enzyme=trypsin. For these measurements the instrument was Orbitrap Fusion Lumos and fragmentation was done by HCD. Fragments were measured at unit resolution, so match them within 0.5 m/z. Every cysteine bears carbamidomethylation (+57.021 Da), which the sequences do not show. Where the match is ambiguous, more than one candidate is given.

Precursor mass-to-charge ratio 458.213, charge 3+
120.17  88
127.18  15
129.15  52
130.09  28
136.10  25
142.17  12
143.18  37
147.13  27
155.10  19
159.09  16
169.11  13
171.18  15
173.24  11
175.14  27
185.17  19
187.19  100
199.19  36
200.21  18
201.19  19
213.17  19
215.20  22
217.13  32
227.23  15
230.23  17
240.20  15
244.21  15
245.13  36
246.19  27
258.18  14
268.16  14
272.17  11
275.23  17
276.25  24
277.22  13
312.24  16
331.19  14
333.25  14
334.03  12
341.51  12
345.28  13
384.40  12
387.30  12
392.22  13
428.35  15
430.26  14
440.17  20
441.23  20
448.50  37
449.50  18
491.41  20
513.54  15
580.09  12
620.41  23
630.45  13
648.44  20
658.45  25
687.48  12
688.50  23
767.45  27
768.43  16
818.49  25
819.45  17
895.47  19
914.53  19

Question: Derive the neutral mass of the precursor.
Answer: 1371.617 Da, found by subtracting 1.00728 from the m/z and multiplying the difference by 3.

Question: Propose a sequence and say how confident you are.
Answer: DVDEFFESEKK (confident)

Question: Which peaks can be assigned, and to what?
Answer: 120.17 [imm F]; 129.15 [y1-H2O]; 147.13 [y1]; 187.19 [a2]; 215.20 [b2]; 275.23 [y2]; 312.24 [b3-H2O]; 384.40 [y6^2]; 387.30 [y3-NH3 or y9^3]; 491.41 [y4]; 580.09 [y9^2]; 620.41 [y5]; 767.45 [y6]; 768.43 [y6+i]; 914.53 [y7]